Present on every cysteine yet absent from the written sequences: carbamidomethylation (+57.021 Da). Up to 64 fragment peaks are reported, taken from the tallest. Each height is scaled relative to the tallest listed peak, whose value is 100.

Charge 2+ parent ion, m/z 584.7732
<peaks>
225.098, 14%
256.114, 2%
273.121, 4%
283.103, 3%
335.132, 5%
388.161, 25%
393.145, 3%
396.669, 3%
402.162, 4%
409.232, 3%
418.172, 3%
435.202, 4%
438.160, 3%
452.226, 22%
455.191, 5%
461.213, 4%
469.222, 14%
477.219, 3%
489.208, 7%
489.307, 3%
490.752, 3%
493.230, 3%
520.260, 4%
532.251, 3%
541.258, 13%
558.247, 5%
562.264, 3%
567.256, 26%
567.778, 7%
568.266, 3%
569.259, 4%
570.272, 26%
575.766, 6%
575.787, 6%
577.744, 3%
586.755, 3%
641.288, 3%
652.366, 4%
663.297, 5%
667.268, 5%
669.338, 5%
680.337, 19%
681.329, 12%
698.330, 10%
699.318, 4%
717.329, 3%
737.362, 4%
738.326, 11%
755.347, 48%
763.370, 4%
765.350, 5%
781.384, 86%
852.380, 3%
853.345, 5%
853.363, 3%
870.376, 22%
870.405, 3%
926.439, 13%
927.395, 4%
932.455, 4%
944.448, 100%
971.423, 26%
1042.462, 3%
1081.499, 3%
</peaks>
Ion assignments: 452.226 y3 +NYR | 567.256 y4 +D | 680.337 y5 +I | 781.384 y6 +T | 944.448 y7 +Y | 1081.499 y8 +H | 541.258 y8 2+ | 225.098 b2 +SH | 388.161 b3 +Y | 489.208 b4 +T | 717.329 b6 +ID | 435.202 y3-NH3 | 763.370 y6-H2O | 926.439 y7-H2O | 532.251 y8-H2O 2+ | 699.318 b6-H2O | 461.213 a4 | 575.766 precursor-H2O 2+ | 493.230 int. YTID
Call: SHYTIDNYR - 99%
PTMs: none
Calculated mass: 1167.5309 Da
Precursor mass error: +0.8 ppm
Matched intensity: 54%
Backbone bonds with an ion: 6 of 8
Measured neutral mass: 1167.532 Da
Residues whose order the peaks leave open: N7-R9

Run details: Organism of origin: Adineta vaga. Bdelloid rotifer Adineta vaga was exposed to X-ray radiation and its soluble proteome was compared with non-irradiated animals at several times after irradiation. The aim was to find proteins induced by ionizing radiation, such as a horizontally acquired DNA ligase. Sample conditions: material: whole animal soluble protein extract. Proteolytic enzyme: trypsin. Mass spectrometer used: timsTOF Pro.